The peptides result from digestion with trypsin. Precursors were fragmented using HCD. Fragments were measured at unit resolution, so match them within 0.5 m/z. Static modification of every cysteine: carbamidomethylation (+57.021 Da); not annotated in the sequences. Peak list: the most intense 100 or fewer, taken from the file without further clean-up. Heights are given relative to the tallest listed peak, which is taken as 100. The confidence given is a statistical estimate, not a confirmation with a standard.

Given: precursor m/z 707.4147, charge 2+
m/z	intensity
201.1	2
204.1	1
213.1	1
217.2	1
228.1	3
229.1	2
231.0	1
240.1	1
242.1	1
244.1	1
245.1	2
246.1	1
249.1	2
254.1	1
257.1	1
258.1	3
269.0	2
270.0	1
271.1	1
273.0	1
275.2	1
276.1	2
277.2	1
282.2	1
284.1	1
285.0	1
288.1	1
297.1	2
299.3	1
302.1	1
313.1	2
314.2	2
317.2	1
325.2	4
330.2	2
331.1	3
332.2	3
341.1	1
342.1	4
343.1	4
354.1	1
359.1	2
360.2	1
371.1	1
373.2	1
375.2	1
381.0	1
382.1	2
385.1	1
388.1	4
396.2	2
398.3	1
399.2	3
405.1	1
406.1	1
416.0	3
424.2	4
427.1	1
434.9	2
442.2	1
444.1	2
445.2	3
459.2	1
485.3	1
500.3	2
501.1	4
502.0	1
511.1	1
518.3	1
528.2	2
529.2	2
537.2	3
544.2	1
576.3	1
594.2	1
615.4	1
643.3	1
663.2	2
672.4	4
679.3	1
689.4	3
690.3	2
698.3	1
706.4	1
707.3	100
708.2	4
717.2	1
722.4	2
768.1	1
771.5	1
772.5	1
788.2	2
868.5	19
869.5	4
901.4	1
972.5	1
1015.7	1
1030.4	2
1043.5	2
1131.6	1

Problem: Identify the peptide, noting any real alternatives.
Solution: GLGNGFPVGAVIGKK
Estimated confidence: almost certain, 99%

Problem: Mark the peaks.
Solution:
ion	m/z
b_3	228.1
y_2-H2O	257.1
y_2-NH3	258.1
y_2	275.2
b_4	342.1
a_5	371.1
b_5-NH3	382.1
b_5	399.2
y_9++	434.9
y_4	445.2
a_6	518.3
b_6-H2O	528.2
y_6	615.4
b_7	643.3
y_7	672.4
y_8	771.5
y_9	868.5
y_9 isotope	869.5
y_10	1015.7

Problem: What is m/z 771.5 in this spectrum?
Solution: That's y_8 at m/z 771.5, in other words the last 8 residues (VGAVIGKK), charge 1+.

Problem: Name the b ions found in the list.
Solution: b3, b4, b5 and b7.